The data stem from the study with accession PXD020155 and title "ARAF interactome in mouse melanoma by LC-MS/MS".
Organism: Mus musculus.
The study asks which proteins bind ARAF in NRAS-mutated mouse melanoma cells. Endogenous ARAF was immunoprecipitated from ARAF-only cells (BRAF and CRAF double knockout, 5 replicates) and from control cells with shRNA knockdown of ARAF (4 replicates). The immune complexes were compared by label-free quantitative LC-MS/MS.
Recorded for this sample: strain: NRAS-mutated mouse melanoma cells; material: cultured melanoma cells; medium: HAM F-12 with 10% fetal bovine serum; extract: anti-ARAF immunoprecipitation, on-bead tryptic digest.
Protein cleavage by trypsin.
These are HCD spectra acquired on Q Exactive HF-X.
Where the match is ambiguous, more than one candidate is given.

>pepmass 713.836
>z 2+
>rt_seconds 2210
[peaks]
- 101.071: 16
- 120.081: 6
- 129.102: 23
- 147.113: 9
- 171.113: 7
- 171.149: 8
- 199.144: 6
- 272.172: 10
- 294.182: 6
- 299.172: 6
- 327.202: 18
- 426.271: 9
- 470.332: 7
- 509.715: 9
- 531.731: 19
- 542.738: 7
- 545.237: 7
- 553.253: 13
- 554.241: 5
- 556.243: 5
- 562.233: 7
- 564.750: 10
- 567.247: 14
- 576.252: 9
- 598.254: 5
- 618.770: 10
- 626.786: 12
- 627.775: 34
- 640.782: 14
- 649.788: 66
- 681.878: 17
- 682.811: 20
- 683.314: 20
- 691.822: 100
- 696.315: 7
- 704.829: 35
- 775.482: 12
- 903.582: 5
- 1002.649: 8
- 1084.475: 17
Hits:
1. VAQPTAEQAQAFK + a calcium ion in place of two protons (+37.947 Da) (site open) (0.40)
2. none of these (0.60)
Precursor neutral mass: 1425.657 Da
Fragment annotation: 704.829 prec-H2O^2; 129.102 y1-H2O; 101.071 imm. Q; 564.750 y10^2; 147.113 y1; 171.113 b2; 120.081 imm. F; 294.182 y2; 299.172 b3; 556.243 y10-NH3^2